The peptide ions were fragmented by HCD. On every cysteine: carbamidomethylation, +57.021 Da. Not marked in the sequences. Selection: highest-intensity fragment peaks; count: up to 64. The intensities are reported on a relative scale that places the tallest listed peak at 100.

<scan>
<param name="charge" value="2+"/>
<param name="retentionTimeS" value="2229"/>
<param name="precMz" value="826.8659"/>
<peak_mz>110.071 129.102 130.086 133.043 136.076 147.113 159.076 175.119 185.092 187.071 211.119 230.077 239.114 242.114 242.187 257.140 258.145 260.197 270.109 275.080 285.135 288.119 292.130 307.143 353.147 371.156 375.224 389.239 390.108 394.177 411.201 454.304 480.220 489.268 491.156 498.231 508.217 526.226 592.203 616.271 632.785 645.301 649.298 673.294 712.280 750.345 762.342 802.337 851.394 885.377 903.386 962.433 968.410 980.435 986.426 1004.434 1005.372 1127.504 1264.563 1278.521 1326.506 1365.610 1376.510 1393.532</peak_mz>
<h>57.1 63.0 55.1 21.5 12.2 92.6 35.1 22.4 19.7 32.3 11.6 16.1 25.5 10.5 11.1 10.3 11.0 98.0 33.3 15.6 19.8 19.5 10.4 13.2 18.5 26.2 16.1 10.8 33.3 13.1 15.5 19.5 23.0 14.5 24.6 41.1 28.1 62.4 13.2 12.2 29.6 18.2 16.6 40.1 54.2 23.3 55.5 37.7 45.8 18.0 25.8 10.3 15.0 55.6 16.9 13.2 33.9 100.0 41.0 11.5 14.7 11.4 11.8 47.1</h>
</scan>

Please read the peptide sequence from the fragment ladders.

For the precursor at m/z 826.8659 in charge state 2+, the neutral mass is 1651.717 Da.

y ions in order from the C-terminus, measured from water plus a proton (19.018):
y1 147.113: +128.095 = K
y2 260.197: +113.084 = L/I
y3 375.224: +115.027 = D
y4 489.268: +114.044 = N
y5 649.298: +160.030 = C(+57.02)
y6 750.345: +101.047 = T
y7 851.394: +101.049 = T
y8 980.435: +129.041 = E
y9 1127.504: +147.069 = F
y10 1264.563: +137.059 = H
y11 1365.610: +101.047 = T
Remaining mass between the last y ion and MH+: 287.11 = a gap (could be T + W, in either order)

b series, N-terminal end first, starting from the mass of a proton (1.007):
b 187.071: +186.064 = a gap (could be W, or A + D, or E + G, in either order)
b 288.119: +101.048 = T
b 526.226: +238.107 = a gap (could be H + T, in either order)
b 673.294: +147.068 = F
b 802.337: +129.043 = E
b 903.386: +101.049 = T
b 1004.434: +101.048 = T
b 1393.532: +389.098 = an unread stretch
Step from the last b ion to MH+ less water: 241.18 = a gap (could be K + L/I, in either order)

That gives {186.064}TTHFETTCNDLK; these steps do not settle the rest. L = Leu or Ile.

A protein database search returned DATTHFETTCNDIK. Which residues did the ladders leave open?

186.064: DA, 186.064 by calculation
The whole peptide comes to 1651.715 Da, against 1651.717 measured.

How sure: 99%
Peak labels:
* 1127.504 = y9
* 260.197 = y2
* 147.113 = y1
* 129.102 = y1-H2O
* 526.226 = b5
* 110.071 = H immonium
* 980.435 = y8
* 130.086 = y1-NH3
* 1393.532 = b12
* 851.394 = y7
* 498.231 = a5
* 1264.563 = y10
* 673.294 = b6
* 802.337 = b7
* 159.076 = a2
* 270.109 = b3-H2O
* 390.108 = int. CND
* 187.071 = b2
* 632.785 = y10(2+)
* 508.217 = b5-H2O
* 371.156 = b4-H2O
* 903.386 = b8
* 239.114 = int. TH
* 491.156 = int. TCND
* 750.345 = y6
* 133.043 = C(cam) immonium
* 285.135 = int. HF
* 288.119 = b3
* 645.301 = a6
* 885.377 = b8-H2O
* 986.426 = b9-H2O
* 649.298 = y5
* 375.224 = y3
* 230.077 = int. ND
* 275.080 = int. CN
* 411.201 = int. ATTH
* 489.268 = y4
* 1004.434 = b9
* 1376.510 = b12-NH3
* 211.119 = int. TH-CO
* 1365.610 = y11
* 242.187 = y2-H2O
* 257.140 = int. HF-CO
* 962.433 = y8-H2O